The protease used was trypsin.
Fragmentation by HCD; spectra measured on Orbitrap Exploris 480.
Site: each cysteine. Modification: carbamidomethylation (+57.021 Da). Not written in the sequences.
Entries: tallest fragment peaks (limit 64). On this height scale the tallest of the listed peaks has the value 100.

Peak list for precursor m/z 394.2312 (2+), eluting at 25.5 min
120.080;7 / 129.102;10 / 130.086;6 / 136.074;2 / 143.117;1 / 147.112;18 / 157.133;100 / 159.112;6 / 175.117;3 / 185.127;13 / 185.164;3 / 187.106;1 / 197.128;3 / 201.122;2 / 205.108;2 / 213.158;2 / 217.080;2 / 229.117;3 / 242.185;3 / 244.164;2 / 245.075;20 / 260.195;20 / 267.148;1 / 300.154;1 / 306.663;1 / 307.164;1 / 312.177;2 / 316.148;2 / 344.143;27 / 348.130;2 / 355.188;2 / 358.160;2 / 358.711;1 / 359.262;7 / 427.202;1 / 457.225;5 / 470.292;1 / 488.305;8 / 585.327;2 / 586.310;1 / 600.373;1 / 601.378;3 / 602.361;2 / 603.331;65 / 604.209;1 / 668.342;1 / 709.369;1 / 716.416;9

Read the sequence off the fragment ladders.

For the precursor at m/z 394.2312 in charge state 2+, the neutral mass is 786.448 Da.

The y ladder begins at 19.018 (water plus a proton) and is read from the C-terminus:
y1 147.112: +128.094 = K
y2 260.195: +113.083 = L/I
y3 359.262: +99.067 = V
y4 488.305: +129.043 = E
y5 603.331: +115.026 = D
y6 716.416: +113.085 = L/I
End of the y ladder to MH+: 71.04 = A

We read the b series from the N-terminus, starting from a proton (1.007):
b2 185.127: +184.120 = maybe A + L/I; order not shown
b3 300.154: +115.027 = D

Match = AIDEVLK, mass (calc.) = 786.449 Da. Caveat: nothing in these steps tells L from I.

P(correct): 90%
Other candidates: ALDEVLK - 10%
Annotated peaks under the best match: {"a2": 157.133, "y5": 603.331, "internal-DEV": 344.143, "internal-DE": 245.075, "y2": 260.195, "y1": 147.112, "b2": 185.127, "y1-18": 129.102, "y6": 716.416, "y4": 488.305, "y3": 359.262, "y1-17": 130.086, "internal-IDEV": 457.225, "internal-VL-28": 185.164, "y2-18": 242.185, "internal-ID": 229.117, "internal-DE-28": 217.080, "internal-ID-28": 201.122, "internal-IDE": 358.160, "internal-VL": 213.158, "b3": 300.154, "y4-18": 470.292, "y6(2+)": 358.711, "y5-17": 586.310}